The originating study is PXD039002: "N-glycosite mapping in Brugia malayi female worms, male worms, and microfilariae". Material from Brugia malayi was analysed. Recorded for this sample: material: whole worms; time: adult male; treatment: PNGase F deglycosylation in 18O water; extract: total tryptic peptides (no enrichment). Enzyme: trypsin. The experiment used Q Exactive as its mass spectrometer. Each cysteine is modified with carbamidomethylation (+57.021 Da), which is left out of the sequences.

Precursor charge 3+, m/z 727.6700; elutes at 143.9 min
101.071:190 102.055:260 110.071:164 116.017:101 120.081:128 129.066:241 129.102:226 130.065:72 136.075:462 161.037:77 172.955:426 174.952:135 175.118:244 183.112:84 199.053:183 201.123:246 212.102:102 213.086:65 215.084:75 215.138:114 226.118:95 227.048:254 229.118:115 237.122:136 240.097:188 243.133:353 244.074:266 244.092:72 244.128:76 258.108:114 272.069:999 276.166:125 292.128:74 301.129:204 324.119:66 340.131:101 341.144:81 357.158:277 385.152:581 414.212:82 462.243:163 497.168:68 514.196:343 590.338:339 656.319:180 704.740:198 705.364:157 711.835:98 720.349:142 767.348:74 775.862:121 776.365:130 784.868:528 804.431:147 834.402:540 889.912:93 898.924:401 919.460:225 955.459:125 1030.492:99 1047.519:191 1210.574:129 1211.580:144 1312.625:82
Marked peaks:
272.07	b2
385.15	b3
834.40	y13++
784.87	y12++
136.08	immonium Y
898.92	y14++
243.13	internal LE
514.20	b4
590.34	y4
357.16	a3
244.07	a2
102.06	immonium E
201.12	internal EV-CO
175.12	y1
919.46	y7
1047.52	y8
101.07	immonium Q
240.10	internal EQ-H2O
656.32	y10++
462.24	y3
705.36	y5
804.43	y6
1211.58	y9 M+1
720.35	y11++
776.37	y12-H2O++ M+1
1210.57	y9
955.46	y15++
276.17	y2
775.86	y12-H2O++
229.12	internal EV
258.11	internal EQ
215.14	internal LE-CO
1030.49	y8-NH3
711.84	y11-NH3++
889.91	y14-H2O++
244.13	internal DK
292.13	internal YQ
244.09	internal QD
497.17	b4-NH3
Interpretation: CQ(-17.03)LEVEQTYQDVDKWTR 90%
Theoretical neutral mass: 2179.9844 Da; Mass error: +1.7 ppm; Cleavages seen: 15 of 16; Protein's organism: Brugia malayi; Observed mass: 2179.988 Da; Residues the ladder does not order: C1-Q2